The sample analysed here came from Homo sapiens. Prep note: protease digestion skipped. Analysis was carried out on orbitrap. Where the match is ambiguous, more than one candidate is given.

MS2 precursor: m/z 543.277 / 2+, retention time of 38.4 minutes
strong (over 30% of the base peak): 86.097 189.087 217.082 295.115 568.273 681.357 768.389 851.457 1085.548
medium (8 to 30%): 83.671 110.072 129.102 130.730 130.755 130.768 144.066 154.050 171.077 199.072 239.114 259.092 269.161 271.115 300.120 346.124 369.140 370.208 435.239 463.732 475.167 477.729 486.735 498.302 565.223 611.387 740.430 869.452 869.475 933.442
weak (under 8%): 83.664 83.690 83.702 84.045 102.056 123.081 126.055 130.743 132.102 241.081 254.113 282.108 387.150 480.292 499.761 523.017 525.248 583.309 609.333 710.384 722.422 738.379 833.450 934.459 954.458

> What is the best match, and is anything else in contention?
SEEELKTHI [0.99]

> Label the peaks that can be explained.
imm(E-H2O) at 84.045, imm(L/I) at 86.097, imm(E) at 102.056, imm(H) at 110.072, y1+ at 132.102, a2+ at 189.087, b2-H2O+ at 199.072, b2+ at 217.082, TH internal at 239.114, EE-H2O internal at 241.081, EE internal at 259.092, y2+ at 269.161, b3+ at 346.124, y3+ at 370.208, y7++ at 435.239, b4+ at 475.167, b8++ at 477.729, y4-H2O+ at 480.292, y4+ at 498.302, y8++ at 499.761, y5+ at 611.387, y6-H2O+ at 722.422, y6+ at 740.430, y7-H2O+ at 851.457, y7+ at 869.475, b8+ at 954.458, prec+ at 1085.548